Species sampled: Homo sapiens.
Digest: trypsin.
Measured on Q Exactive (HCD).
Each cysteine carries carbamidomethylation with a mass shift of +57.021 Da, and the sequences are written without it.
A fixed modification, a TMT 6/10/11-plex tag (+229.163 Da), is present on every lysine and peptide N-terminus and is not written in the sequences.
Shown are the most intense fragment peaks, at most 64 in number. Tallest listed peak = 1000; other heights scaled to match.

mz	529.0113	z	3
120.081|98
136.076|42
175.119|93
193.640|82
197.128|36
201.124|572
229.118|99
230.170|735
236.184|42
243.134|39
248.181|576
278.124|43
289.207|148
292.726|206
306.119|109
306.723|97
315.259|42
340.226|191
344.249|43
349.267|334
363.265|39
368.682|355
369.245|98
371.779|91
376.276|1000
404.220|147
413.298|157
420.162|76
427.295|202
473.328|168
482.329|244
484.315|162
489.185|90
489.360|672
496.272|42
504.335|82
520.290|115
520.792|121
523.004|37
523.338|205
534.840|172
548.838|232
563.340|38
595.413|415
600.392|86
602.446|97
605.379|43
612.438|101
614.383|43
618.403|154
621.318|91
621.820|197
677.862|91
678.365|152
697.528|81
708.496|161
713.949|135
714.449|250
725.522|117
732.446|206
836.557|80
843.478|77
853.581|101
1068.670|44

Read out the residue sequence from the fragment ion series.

Precursor at m/z 529.0113 and 3+, hence neutral mass 1584.012 Da.

y series, read from the C-terminus, starting from water plus a proton (19.018):
y1 376.276: +357.258 = K(+229.16)
y2 489.360: +113.084 = L/I
y3 618.403: +129.043 = E
y4 732.446: +114.043 = N
Whole peptide (MH+) minus the last y ion: 852.57 = residues not identified by this step

The b series goes from the N-terminus, and its starting value is a proton (1.007):
b ion 612.438: +611.431 = residues not identified by this step
b ion 725.522: +113.084 = L/I
b ion 853.581: +128.059 = Q

Reading, N- to C-terminus: (611.431 Da)LQNELK (unresolved stretches are given as masses). Any L could be I.

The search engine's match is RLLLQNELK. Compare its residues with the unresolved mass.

611.431 = (tmt)-RLL (calculated 611.432)
Total: 1584.013 Da calculated, 1584.012 Da from the precursor.

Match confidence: 99%
Peak labels: b1²⁺ = 193.640, intact tag = 230.170, internal EL = 243.134, b3²⁺ = 306.723, b4²⁺ = 363.265, y1 = 376.276, b5²⁺ = 427.295, b2-NH3 = 482.329, b6²⁺ = 484.315, y2 = 489.360, parent-H2O³⁺ = 523.004, parent-NH3³⁺ = 523.338, y7-H2O²⁺ = 534.840, b7²⁺ = 548.838, b3-NH3 = 595.413, y3-H2O = 600.392, b8²⁺ = 605.379, b3 = 612.438, y3 = 618.403, a4 = 697.528, b4-NH3 = 708.496, b4 = 725.522, y4 = 732.446, b5-NH3 = 836.557, y5-NH3 = 843.478, b5 = 853.581, y7-H2O = 1068.670